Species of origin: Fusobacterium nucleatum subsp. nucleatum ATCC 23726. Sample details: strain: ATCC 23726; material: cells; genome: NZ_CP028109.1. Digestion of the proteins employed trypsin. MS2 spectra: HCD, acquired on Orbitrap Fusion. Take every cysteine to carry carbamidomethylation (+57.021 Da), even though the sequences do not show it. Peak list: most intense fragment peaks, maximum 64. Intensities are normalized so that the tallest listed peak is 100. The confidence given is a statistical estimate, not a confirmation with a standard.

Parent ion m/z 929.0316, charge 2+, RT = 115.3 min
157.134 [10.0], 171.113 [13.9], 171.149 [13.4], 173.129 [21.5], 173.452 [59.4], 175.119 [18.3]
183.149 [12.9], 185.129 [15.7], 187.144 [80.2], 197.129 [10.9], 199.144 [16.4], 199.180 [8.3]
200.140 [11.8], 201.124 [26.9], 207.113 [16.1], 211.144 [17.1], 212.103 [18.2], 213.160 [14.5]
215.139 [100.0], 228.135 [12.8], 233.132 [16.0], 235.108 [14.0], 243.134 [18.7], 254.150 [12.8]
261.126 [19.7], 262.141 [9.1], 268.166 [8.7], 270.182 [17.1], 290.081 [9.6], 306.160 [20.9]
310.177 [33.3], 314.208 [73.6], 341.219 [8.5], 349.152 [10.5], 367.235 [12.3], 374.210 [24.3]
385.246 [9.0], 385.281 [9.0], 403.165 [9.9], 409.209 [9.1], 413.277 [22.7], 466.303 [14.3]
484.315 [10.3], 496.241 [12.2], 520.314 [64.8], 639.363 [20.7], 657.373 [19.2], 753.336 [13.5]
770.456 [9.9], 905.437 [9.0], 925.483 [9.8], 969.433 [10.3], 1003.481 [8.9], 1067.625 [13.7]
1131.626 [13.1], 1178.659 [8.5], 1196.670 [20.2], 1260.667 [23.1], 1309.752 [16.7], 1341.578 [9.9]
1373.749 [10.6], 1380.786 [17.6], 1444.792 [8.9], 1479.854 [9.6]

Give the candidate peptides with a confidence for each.
TIVVAIETM[Oxidation]ILHPIYK
Assignment confidence: 99%

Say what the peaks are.
  310.177 y2
  520.314 y4
  657.373 y5
  770.456 y6
  1131.626 y9
  1260.667 y10
  1373.749 y11
  1444.792 y12
  215.139 b2
  314.208 b3
  413.277 b4
  484.315 b5
  1067.625 y9-CH4SO
  1196.670 y10-CH4SO
  1309.752 y11-CH4SO
  1380.786 y12-CH4SO
  1479.854 y13-CH4SO
  197.129 b2-H2O
  466.303 b5-H2O
  187.144 a2
  385.281 a4
  157.134 internal AI-CO
  171.113 internal VA
  171.149 internal VV-CO
  183.149 internal PI-CO
  185.129 internal AI
  199.144 internal VV
  211.144 internal PI
  213.160 internal IV
  233.132 internal M[Oxidation]I-CO
  243.134 internal IE
  261.126 internal M[Oxidation]I
  270.182 internal VVA
  374.210 internal M[Oxidation]IL

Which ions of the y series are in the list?
y2, y4, y5, y6, y9, y10, y11 and y12.

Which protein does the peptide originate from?
Small ribosomal subunit protein uS17 (rpsQ, Q8RIG4), residues 20 to 35.

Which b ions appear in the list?
b2, b3, b4 and b5.